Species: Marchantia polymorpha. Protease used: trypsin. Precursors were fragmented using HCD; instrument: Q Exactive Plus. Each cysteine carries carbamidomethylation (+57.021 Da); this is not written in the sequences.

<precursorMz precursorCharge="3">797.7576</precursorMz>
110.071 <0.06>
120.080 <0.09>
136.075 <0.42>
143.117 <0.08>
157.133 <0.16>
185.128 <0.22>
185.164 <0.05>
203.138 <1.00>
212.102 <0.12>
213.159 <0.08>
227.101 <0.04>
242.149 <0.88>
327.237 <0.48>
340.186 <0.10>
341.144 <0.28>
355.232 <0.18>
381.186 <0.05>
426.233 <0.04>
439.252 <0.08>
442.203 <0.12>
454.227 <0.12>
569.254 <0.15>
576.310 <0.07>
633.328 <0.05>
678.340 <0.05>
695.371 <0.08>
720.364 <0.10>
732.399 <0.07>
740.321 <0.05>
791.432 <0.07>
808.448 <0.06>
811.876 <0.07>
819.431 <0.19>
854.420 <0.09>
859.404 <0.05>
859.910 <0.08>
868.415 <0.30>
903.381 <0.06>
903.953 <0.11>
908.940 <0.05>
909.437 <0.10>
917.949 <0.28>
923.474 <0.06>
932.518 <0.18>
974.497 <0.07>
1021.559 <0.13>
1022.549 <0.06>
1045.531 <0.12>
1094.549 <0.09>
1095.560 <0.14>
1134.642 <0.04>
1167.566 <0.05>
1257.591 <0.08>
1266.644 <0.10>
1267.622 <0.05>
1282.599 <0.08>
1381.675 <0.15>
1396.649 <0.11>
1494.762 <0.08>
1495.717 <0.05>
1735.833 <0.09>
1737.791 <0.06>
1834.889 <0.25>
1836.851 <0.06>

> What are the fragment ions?
y_2 +LA at 203.138, y_8++ at 439.252, y_10 +SG at 1021.559, y_11 +L at 1134.642, b_2 +AL at 185.128, b_3 +G at 242.149, b_4 +L at 355.232, b_7 +PNE at 695.371, b_8 +I at 808.448, b_9 +D at 923.474, b_11 +GN at 1094.549, b_12 +Y at 1257.591, b_20++ at 1045.531, y_21-NH3++ at 1095.560, b_7-NH3 at 678.340, b_8-NH3 at 791.432, a_2 at 157.133, a_4 at 327.237, LV-CO internal at 185.164, PN internal at 212.102, LV internal at 213.159, PE internal at 227.101, PEL internal at 340.186, PNE internal at 341.144, SGVH internal at 381.186, LPNE internal at 454.227, PNEID internal at 569.254, imm(H) at 110.071, imm(Y) at 136.075

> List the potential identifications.
1. ALGLPNEIDGNYLSGVHPELVLA (prob. 0.99)